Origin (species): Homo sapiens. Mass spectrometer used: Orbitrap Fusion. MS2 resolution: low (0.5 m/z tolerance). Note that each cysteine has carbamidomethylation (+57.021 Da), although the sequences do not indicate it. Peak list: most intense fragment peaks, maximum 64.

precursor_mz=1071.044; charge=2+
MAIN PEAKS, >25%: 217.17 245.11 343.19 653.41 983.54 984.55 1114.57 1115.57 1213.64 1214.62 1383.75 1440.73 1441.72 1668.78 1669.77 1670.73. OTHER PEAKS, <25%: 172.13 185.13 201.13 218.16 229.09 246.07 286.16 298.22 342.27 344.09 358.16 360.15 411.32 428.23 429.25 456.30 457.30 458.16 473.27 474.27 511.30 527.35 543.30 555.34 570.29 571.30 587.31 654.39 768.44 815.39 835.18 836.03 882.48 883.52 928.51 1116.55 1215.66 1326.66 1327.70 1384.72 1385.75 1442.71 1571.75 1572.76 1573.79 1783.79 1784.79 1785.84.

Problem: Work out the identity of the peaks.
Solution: y1 185.13 | y2 298.22 | y3 411.32 | y6 653.41 | y7 768.44 | y8 882.48 | y9 983.54 | y10 1114.57 | y11 1213.64 | y12 1326.66 | y13 1383.75 | y14 1440.73 | y15 1571.75 | y16 1668.78 | y16²⁺ 835.18 | y17 1783.79 | b2 245.11 | b3 358.16 | b4 473.27 | b5 570.29 | b8 815.39 | b9 928.51 | a2 217.17 | y6+i 654.39 | y8+i 883.52 | y9+i 984.55 | y10+i 1115.57 | y11+i 1214.62 | y12+i 1327.70 | y13+i 1384.72 | y14+i 1441.72 | y15+i 1572.76 | y16+i 1669.77 | y17+i 1784.79

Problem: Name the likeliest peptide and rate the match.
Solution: MLLDPMGGIVMTNDGNAILR[Label:13C(6)15N(4)] - almost certain

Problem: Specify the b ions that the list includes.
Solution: b2, b3, b4, b5, b8 and b9.